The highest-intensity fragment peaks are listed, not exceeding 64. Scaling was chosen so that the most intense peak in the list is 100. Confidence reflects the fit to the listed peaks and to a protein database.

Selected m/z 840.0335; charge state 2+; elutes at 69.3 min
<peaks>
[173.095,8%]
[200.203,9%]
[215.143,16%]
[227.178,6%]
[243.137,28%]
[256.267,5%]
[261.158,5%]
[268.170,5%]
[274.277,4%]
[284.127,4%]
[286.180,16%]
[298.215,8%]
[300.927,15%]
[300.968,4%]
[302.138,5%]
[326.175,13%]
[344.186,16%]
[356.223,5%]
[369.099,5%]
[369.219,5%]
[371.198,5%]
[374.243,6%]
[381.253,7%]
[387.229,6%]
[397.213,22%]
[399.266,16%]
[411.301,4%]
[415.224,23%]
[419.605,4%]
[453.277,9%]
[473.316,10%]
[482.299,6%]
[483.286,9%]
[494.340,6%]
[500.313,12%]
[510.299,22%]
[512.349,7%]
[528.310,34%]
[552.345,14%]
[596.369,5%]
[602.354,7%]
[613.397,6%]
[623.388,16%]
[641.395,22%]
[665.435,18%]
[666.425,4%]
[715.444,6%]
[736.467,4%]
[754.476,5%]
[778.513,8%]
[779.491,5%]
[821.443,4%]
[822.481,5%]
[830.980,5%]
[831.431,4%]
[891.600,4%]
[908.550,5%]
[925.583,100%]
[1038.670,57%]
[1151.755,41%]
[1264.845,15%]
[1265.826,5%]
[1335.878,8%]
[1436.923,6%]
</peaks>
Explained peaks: y2 261.16, y3 374.24, y4 473.32, y5 602.35, y6 715.44, y8 925.58, y9 1038.67, y10 1151.76, y11 1264.85, y12 1335.88, y13 1436.92, b2 243.14, b3 344.19, b4 415.22, b5 528.31, b6 641.40, b7 754.48, y8-NH3 908.55, b3-H2O 326.18, b4-H2O 397.21, b5-H2O 510.30, b6-H2O 623.39, b7-H2O 736.47, a2 215.14, a4 387.23, a5 500.31, a6 613.40, internal-TA 173.10, internal-LI 227.18, internal-TAL-H2O 268.17, internal-ETA-H2O 284.13, internal-TAL 286.18, internal-ALI 298.22, internal-ETA 302.14, internal-ILE 356.22, internal-TALI 399.27, internal-ALIL 411.30, internal-PILE 453.28, internal-PILEV 552.35, internal-PILEVL 665.44
Candidates, best first:
  LETALILPILEVLNK (confident, 99%)
Calculated mass: 1678.0281 Da | Explained intensity: 82% | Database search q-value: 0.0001 | Order taken from the database: L1-E2, P8-I9, N14-K15

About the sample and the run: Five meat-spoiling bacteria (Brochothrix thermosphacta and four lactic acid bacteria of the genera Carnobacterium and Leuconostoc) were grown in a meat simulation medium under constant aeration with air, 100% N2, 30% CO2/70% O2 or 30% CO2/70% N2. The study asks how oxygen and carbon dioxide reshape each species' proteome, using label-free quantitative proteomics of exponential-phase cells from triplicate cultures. Sample details: material: bacterial cells; medium: meat simulation medium; time: exponential growth phase. Proteins were digested with trypsin. Fragmentation: HCD; instrument: Q Exactive HF-X.